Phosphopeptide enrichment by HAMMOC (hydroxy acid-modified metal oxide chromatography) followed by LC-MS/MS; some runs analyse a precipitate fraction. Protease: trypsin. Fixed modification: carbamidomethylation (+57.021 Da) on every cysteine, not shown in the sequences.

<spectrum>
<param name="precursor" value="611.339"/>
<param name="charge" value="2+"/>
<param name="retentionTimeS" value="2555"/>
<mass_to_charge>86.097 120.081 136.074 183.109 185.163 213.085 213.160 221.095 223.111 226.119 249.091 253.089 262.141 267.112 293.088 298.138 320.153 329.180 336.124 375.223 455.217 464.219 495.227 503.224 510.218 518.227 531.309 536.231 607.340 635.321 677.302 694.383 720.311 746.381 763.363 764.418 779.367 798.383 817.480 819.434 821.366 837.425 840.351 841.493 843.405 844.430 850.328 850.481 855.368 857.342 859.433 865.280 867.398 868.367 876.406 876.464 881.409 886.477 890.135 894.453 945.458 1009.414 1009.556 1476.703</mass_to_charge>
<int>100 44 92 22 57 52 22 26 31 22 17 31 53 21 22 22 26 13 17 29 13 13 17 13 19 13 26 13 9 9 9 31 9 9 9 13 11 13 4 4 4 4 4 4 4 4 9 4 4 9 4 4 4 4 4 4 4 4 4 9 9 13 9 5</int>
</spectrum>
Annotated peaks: 86.097 imm L/I | 136.074 imm Y | 185.163 a2 | 262.141 y2 | 694.383 y6 | 375.223 y3 | 531.309 y5 | 213.160 b2 | 1009.556 y9 | 876.464 y8-H2O
Plausible peptides:
1. VLDTVYGVIDK, probability 0.99
Modifications: none
Molecular formula: C56H92N12O18
Backbone bonds with an ion: 5 of 10
Observed mass: 1220.663 Da
Order taken from the database: V1-L2, D3-V5, G7-V8, D10-K11